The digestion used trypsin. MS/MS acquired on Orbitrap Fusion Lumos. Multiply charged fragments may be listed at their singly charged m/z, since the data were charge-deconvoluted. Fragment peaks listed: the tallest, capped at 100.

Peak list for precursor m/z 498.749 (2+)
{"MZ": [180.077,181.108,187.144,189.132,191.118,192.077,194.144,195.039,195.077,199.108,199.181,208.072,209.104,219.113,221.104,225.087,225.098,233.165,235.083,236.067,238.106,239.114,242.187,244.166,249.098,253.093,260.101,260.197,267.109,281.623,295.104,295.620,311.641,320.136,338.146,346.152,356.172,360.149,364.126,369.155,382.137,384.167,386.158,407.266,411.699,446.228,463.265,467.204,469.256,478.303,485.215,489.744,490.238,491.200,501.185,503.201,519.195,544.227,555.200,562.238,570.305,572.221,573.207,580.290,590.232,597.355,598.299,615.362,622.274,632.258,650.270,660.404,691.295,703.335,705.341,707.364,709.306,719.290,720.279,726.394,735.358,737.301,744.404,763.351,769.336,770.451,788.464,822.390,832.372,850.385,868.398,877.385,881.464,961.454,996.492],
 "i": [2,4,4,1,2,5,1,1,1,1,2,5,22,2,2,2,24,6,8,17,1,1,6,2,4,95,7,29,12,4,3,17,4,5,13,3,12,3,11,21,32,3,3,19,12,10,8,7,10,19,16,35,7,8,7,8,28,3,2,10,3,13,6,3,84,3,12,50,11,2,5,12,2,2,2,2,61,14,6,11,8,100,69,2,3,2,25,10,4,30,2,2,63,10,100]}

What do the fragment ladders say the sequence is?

Converting the precursor at m/z 498.749 (2+) to neutral mass gives 995.483 Da.

y-ion series, C-terminus onward, starting at 19.018 (water plus a proton):
y2 260.197: +241.179 = perhaps K + L/I (order unknown)
y3 407.266: +147.069 = F
y4 478.303: +71.037 = A
y5 615.362: +137.059 = H
y6 744.404: +129.042 = E
y7 881.464: +137.060 = H
Final y -> MH+: 115.03 = D

b series, read from the N-terminus, beginning at a proton (1.007):
b2 253.093: +252.086 = perhaps D + H (order unknown)
b3 382.137: +129.044 = E
b4 519.195: +137.058 = H
b5 590.232: +71.037 = A
b6 737.301: +147.069 = F
b7 850.385: +113.084 = L/I
Subtracting water and the last b ion from MH+: 128.10 = K

Result: DHEHAFIK, 995.482 Da (calculated). The mass differences alone cannot distinguish L from I.

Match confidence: 0.99
Interpreted peaks: 260.197 y2+; 407.266 y3+; 478.303 y4+; 615.362 y5+; 744.404 y6+; 881.464 y7+; 253.093 b2+; 382.137 b3+; 519.195 b4+; 260.101 b4++; 590.232 b5+; 295.620 b5++; 737.301 b6+; 369.155 b6++; 850.385 b7+; 242.187 y2-H2O+; 726.394 y6-H2O+; 235.083 b2-H2O+; 364.126 b3-H2O+; 501.185 b4-H2O+; 572.221 b5-H2O+; 719.290 b6-H2O+; 360.149 b6-H2O++; 832.372 b7-H2O+; 225.098 a2+; 491.200 a4+; 562.238 a5+; 709.306 a6+; 822.390 a7+; 489.744 precursor-H2O++; 490.238 precursor-NH3++; 996.492 precursor+; 181.108 internal HA-CO; 191.118 internal AF-CO; 209.104 internal HA; 219.113 internal AF; 239.114 internal HE-CO; 249.098 internal HE-H2O; 267.109 internal HE; 320.136 internal EHA-H2O; 338.146 internal EHA; 356.172 internal HAF; 469.256 internal HAFI; 485.215 internal EHAF